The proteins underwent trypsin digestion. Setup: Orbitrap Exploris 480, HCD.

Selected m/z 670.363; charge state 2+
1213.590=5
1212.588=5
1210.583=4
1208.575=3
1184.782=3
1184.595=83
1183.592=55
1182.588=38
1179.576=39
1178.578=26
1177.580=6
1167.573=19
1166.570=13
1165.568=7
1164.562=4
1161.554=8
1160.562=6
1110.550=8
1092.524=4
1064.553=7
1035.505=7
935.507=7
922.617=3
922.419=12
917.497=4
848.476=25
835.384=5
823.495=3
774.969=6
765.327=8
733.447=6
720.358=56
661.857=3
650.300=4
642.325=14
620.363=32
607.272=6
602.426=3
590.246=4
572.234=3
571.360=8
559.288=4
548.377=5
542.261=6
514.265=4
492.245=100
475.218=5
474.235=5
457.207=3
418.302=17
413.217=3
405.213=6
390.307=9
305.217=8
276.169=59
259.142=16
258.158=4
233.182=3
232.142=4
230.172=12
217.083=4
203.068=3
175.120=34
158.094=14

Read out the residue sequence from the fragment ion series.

Converting the precursor at m/z 670.363 (2+) to neutral mass gives 1338.711 Da.

Beginning at water plus a proton (19.018), read the y ions from the C-terminus:
y1 175.120: +156.102 = R
y2 276.169: +101.049 = T
y3 405.213: +129.044 = E
y4 492.245: +87.032 = S
y5 607.272: +115.027 = D
y6 720.358: +113.086 = L/I
y7 835.384: +115.026 = D
y8 922.419: +87.035 = S
Mass difference, last y ion to MH+: 417.30 = L/I with the terminal +304.21

The b ladder begins at 1.007 (a proton) and is read from the N-terminus:
b1 418.302: +417.295 = L/I with the terminal +304.21
b3 620.363: +202.061 = maybe A + M, or C + V, or D + S; order not shown
b4 733.447: +113.084 = L/I
b5 848.476: +115.029 = D
b6 935.507: +87.031 = S
b7 1064.553: +129.046 = E
End of the b ladder to MH+ - H2O: 257.16 = maybe R + T; order not shown

Peptide match [TMTpro]-LSDLDSETR; calc. mass 1338.695 Da. The masses do not tell L from I, so that choice is not read from the ladders.

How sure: high
Fragment assignments: 492.245 is y4+ | 276.169 is y2+ | 720.358 is y6+ | 175.120 is y1+ | 620.363 is b3+ | 848.476 is b5+ | 418.302 is b1+ | 259.142 is y2-NH3+ | 158.094 is y1-NH3+ | 922.419 is y8+ | 390.307 is a1+ | 305.217 is cleaved tag | 935.507 is b6+ | 1064.553 is b7+ | 733.447 is b4+ | 405.213 is y3+ | 607.272 is y5+ | 475.218 is y4-NH3+ | 835.384 is y7+ | 474.235 is y4-H2O+ | 217.083 is SE internal | 590.246 is y5-NH3+ | 258.158 is y2-H2O+ | 917.497 is b6-H2O+ | 203.068 is SD internal